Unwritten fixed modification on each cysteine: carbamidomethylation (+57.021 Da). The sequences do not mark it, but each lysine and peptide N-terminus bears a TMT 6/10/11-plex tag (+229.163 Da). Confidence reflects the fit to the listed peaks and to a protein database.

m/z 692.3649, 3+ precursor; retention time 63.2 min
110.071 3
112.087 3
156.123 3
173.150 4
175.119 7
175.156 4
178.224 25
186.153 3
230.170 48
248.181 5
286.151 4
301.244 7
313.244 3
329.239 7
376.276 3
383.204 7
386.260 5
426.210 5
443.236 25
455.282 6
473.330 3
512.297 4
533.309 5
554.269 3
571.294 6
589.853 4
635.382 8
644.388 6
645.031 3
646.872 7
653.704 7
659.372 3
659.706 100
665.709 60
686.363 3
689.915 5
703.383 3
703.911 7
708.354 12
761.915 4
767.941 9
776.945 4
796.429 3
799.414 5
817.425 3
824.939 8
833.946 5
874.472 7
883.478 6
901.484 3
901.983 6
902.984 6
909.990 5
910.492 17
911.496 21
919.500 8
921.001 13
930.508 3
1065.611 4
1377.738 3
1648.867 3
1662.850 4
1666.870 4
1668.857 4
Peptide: VGS[Phospho]TENIKHQPGGGR
Est. probability: 95%
Modified residues: phosphorylation on S3
Calculated mass: 2074.0726 Da
Precursor mass error: +0.1 ppm
Explained intensity: 53%
Backbone bonds with an ion: 10 of 14
Protein: Microtubule-associated protein 4 (Map4, P27546)
Organism: Mus musculus
Precursor neutral mass: 2074.073 Da
Residues whose order the peaks leave open: T4-E5, P11-G14
Assignments:
110.071 3 imm(H)
112.087 3 imm(R-NH3)
156.123 3 none
173.150 4 none
175.119 7 y1
175.156 4 none
178.224 25 none
186.153 3 none
230.170 48 intact tag
248.181 5 none
286.151 4 y6²⁺
301.244 7 a1
313.244 3 none
329.239 7 b1
376.276 3 none
383.204 7 none
386.260 5 b2
426.210 5 y5-NH3
443.236 25 y5
455.282 6 b3-H3PO4
473.330 3 none
512.297 4 none
533.309 5 y8²⁺
554.269 3 y6-NH3
571.294 6 y6
589.853 4 y9²⁺
635.382 8 b8-H3PO4²⁺
644.388 6 none
645.031 3 none
646.872 7 y10²⁺
653.704 7 none
659.372 3 none
659.706 100 precursor-H3PO4³⁺
665.709 60 none
686.363 3 precursor-H2O³⁺
689.915 5 none
703.383 3 none
703.911 7 b9-H3PO4²⁺
708.354 12 y7
761.915 4 y12²⁺
767.941 9 b10-H3PO4²⁺
776.945 4 none
796.429 3 y13-H3PO4²⁺
799.414 5 b6-H3PO4
817.425 3 none
824.939 8 y14-H3PO4²⁺
833.946 5 none
874.472 7 none
883.478 6 none
901.484 3 none
901.983 6 none
902.984 6 none
909.990 5 none
910.492 17 none
911.496 21 none
919.500 8 none
921.001 13 none
930.508 3 none
1065.611 4 y8
1377.738 3 none
1648.867 3 y14-H3PO4
1662.850 4 none
1666.870 4 none
1668.857 4 none

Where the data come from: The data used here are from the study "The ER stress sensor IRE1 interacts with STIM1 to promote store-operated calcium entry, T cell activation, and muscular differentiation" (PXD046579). Sample origin: Mus musculus. Lysis, trypsin digestion, TMT labelling, pooling, Fe-NTA phosphopeptide enrichment; nanoLC C18 180 min gradient on Orbitrap Fusion Lumos, DDA with HCD MS2 in Orbitrap. Recorded for this sample: strain: mouse embryonic fibroblasts; material: cells; medium: 25 mM glucose medium; extract: Fe-NTA phosphopeptide enrichment; mixed genotypes: IRE1 knockout and IRE1 knockout with IRE1-HA re-expression. The digesting enzyme was trypsin. Instrument: Orbitrap Fusion Lumos (fragmentation by HCD).